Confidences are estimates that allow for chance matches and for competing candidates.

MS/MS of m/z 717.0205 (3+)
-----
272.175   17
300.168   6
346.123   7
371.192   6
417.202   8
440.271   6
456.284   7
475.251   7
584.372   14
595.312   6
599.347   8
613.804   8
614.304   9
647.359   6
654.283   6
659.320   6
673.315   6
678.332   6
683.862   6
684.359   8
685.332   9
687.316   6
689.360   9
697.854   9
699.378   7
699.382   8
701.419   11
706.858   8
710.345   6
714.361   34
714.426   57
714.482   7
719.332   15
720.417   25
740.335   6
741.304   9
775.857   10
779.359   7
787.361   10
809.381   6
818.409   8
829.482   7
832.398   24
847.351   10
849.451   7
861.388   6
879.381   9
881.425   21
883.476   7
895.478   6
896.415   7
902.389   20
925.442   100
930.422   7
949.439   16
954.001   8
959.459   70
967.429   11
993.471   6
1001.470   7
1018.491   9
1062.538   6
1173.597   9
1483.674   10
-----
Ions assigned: 272.175 = a2, 300.168 = b2, 599.347 = b5, 699.378 = b13²⁺, 740.335 = y13²⁺, 775.857 = y14²⁺, 832.398 = y15²⁺, 925.442 = y17²⁺, 967.429 = y9, 1018.491 = y18²⁺
Best match: IWSVLAEHFVSAGSHHDEK (0.90)
Modified residues: none
Theoretical neutral mass: 2148.0389 Da
Intensity explained: 25%
Order not shown by the fragments: S3-V4, E7-V10, S11-G13, S14-K19

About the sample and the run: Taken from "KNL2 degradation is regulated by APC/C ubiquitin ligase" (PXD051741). The material is from Arabidopsis thaliana. Recorded for this sample: extract: IgG bead affinity purification, in-gel tryptic digest. Proteins were cut into peptides with trypsin. Note that the instrument was maXis.